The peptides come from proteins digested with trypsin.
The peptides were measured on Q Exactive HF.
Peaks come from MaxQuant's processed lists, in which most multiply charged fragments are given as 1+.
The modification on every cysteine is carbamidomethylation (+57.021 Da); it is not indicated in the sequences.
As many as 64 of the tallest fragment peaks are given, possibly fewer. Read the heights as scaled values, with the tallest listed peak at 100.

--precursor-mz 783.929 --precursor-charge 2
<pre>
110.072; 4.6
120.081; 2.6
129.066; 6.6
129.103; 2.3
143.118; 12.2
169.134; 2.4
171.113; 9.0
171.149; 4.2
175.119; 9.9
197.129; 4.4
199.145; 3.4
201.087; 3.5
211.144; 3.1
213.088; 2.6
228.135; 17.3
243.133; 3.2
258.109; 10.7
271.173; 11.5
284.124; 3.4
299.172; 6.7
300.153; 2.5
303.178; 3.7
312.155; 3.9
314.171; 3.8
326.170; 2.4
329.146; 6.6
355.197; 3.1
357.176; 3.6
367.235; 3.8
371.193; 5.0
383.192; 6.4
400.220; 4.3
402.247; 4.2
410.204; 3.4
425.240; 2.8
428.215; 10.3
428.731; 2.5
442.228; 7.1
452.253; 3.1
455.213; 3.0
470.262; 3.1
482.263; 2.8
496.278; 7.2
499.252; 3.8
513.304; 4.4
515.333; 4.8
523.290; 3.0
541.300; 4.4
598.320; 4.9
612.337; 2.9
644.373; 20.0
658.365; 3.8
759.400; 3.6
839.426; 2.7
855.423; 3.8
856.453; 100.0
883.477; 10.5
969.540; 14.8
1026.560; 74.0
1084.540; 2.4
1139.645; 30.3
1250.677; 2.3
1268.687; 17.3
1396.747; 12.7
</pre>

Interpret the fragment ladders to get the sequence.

The precursor, m/z 783.929 with charge state 2+, has neutral mass 1565.843 Da.

y series, read from the C-terminus, beginning at water plus a proton (19.018):
y1 175.119: +156.101 = R
y2 303.178: +128.059 = Q
y3 402.247: +99.069 = V
y4 515.333: +113.086 = L/I
y5 644.373: +129.040 = E
y6 759.400: +115.027 = D
y7 856.453: +97.053 = P
y8 969.540: +113.087 = L/I
y9 1026.560: +57.020 = G
y10 1139.645: +113.085 = L/I
y11 1268.687: +129.042 = E
y 1396.747: +128.060 = perhaps Q, or A + G (order unknown)
How far from the last y ion to MH+? 170.10 = perhaps A + V, or G + L/I (order unknown)

b ladder, read from the N-terminal end, beginning with a proton (1.007):
b2 171.113: +170.106 = perhaps A + V, or G + L/I (order unknown)
b3 228.135: +57.022 = G
b4 299.172: +71.037 = A
b5 428.215: +129.043 = E
b6 541.300: +113.085 = L/I
b7 598.320: +57.020 = G

Putting the steps together: (170.106 Da)GAELGLPDELVQR. This is not a full sequence. L = Leu or Ile.

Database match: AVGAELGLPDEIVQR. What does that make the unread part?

170.106 Da is AV, whose residues add up to 170.106.
The whole peptide comes to 1565.841 Da, against 1565.843 measured.

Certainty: 0.99
Fragment annotation: y7 856.453, y9 1026.560, y10 1139.645, y5 644.373, y11 1268.687, b3 228.135, y8 969.540, y13 1396.747, a2 143.118, internal GAE 258.109, b5 428.215, y1 175.119, b2 171.113, b4 299.172, internal GA 129.066, internal GLPD 383.192, internal GAEL 371.193, b7 598.320, y4 515.333, a6 513.304, b6 541.300, a5 400.220, y3 402.247, internal AEL 314.171, y2 303.178, internal VGAE 357.176, y6 759.400, internal AE 201.087, b5-18 410.204, internal EL 243.133, internal EIVQ 470.262, internal LP 211.144, b6-18 523.290, internal LPDE 455.213, y7-17 839.426, internal PD 213.088, internal ELG 300.153, y7(2+) 428.731, internal LPD 326.170, y11-18 1250.677